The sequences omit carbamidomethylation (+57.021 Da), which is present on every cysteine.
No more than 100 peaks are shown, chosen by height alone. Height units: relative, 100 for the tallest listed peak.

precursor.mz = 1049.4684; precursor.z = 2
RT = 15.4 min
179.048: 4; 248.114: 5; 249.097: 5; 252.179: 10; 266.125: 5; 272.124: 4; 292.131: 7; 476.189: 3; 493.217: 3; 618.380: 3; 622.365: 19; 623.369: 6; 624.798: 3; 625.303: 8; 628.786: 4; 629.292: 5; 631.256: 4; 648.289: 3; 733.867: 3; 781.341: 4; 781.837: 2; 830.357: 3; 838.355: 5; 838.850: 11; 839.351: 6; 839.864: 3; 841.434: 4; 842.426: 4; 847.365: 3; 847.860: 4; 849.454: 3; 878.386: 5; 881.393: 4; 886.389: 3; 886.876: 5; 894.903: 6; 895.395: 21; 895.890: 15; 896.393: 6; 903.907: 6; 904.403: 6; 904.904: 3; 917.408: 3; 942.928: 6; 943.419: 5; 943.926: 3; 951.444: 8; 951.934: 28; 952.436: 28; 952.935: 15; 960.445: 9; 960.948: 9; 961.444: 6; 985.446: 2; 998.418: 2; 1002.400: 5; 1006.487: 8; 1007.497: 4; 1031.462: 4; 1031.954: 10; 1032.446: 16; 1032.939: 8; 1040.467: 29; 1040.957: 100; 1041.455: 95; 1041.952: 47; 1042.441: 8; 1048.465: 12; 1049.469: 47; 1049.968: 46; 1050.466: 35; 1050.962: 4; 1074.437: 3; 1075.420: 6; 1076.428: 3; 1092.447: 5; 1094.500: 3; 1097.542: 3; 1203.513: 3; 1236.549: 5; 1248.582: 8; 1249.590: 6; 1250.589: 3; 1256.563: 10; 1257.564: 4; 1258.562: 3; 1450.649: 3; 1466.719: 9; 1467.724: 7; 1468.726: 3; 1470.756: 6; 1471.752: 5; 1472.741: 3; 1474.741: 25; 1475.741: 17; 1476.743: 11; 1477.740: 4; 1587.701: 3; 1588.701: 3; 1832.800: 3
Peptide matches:
1. QHSSAHSNQDKKDDDILC (confidence 99%)
Molecular formula: C83H132N28O34S
Monoisotopic mass: 2096.9181 Da
Error: +2.0 ppm
Bond coverage: 9 of 17
Neutral mass: 2096.922 Da
Stretches of unproven order: S3-A5, S7-D10, K12-D15
Explained peaks: y1+ = 179.048, b2-H2O+ = 248.114, b2-NH3+ = 249.097, b2+ = 266.125, y2+ = 292.131, b5-H2O+ = 493.217, b6-NH3+ = 631.256, b6+ = 648.289, b14-NH3++ = 781.341, b14-NH3++ 13C = 781.837, b15-H2O++ = 838.355, b15-NH3++ = 838.850, b15-NH3++ 13C = 839.351, b15++ = 847.365, b15++ 13C = 847.860, y7+ = 878.386, b16-H2O++ = 894.903, b16-NH3++ = 895.395, b16-NH3++ 13C = 895.890, b16-NH3++ 13C2 = 896.393, b16++ = 903.907, b16++ 13C = 904.403, b16++ 13C2 = 904.904, b17-H2O++ = 951.444, b17-NH3++ = 951.934, b17-NH3++ 13C = 952.436, b17-NH3++ 13C2 = 952.935, b17++ = 960.445, b17++ 13C = 960.948, b17++ 13C2 = 961.444, y17++ = 985.446, y8+ = 1006.487, y8+ 13C = 1007.497, p-H2O++ = 1040.467, p-NH3++ = 1040.957, p-NH3++ 13C = 1041.455, p-NH3++ 13C2 = 1041.952, p++ = 1049.469, p++ 13C = 1049.968, p++ 13C2 = 1050.466, p++ 13C3 = 1050.962, b10-H2O+ = 1074.437, b10-NH3+ = 1075.420, b10-NH3+ 13C = 1076.428, b10+ = 1092.447, b11-NH3+ = 1203.513, y12+ = 1450.649, y13+ = 1587.701, y13+ 13C = 1588.701, y16+ = 1832.800

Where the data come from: Sample source (organism): Homo sapiens. Recorded for this sample: extract: whole proteome; method: triplex SILAC (light/medium/heavy), basic reversed-phase fractionation, Q Exactive; silac mix: light lenalidomide 1 uM, medium lenalidomide 10 uM, heavy DMSO; fraction: 05. Fragmentation: HCD.